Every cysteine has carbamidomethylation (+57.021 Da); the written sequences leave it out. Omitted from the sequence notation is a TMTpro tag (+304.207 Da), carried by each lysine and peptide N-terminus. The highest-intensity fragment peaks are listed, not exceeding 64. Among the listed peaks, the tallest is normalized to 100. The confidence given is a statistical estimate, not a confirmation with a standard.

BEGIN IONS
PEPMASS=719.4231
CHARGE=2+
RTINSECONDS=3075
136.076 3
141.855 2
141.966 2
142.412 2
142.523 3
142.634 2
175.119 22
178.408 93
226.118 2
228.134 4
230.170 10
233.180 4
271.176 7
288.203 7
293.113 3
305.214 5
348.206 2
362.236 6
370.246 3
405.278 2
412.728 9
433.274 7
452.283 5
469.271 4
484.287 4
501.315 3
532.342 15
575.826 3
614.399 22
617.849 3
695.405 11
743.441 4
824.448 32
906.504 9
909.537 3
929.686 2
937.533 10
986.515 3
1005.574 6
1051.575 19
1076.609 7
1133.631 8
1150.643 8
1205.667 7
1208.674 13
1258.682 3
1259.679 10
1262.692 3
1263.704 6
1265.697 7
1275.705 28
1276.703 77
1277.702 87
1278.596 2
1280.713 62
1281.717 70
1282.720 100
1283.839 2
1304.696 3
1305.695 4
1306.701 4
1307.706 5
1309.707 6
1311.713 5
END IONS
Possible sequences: {"GAVYEINVLR": 0.99}
Formula: C59[13C]7H109N15[15N]2O18 | Theoretical neutral mass: 1436.8312 Da | Explained intensity: 24% | Backbone bonds with an ion: 9 of 9 | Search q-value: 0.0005 | From protein: CUGBP Elav-like family member 1 (CELF1, Q92879) | Location: 40-49 | Precursor neutral mass: 1436.832 Da | Termini: one end was not made by the enzyme
Peaks accounted for: 175.119 -> y(1) | 288.203 -> y(2) | 501.315 -> y(4) | 614.399 -> y(5) | 743.441 -> y(6) | 906.504 -> y(7) | 1005.574 -> y(8) | 1076.609 -> y(9) | 362.236 -> b(1) | 433.274 -> b(2) | 532.342 -> b(3) | 695.405 -> b(4) | 824.448 -> b(5) | 937.533 -> b(6) | 1051.575 -> b(7) | 1150.643 -> b(8) | 271.176 -> y(2)-NH3 | 370.246 -> y(3)-NH3 | 484.287 -> y(4)-NH3 | 405.278 -> a(2) | 909.537 -> a(6) | 136.076 -> imm. Y | 305.214 -> tag ion

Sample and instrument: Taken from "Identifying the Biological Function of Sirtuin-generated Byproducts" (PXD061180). organism=Homo sapiens. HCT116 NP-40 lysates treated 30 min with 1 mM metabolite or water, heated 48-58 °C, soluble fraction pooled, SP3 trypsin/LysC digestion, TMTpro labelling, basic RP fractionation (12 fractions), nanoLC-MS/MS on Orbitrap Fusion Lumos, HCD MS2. Experimental condition: strain: HCT116; material: cell lysate; extract: soluble fraction after 48-58 °C heat gradient; multiplexed treatments: water control, O-acetyl-ADP-ribose, ADP-ribose, nicotinamide, NAD, AMP (1 mM each). Peptides were generated by digestion with trypsin. Mass spectrometer Orbitrap Fusion Lumos, fragmentation HCD.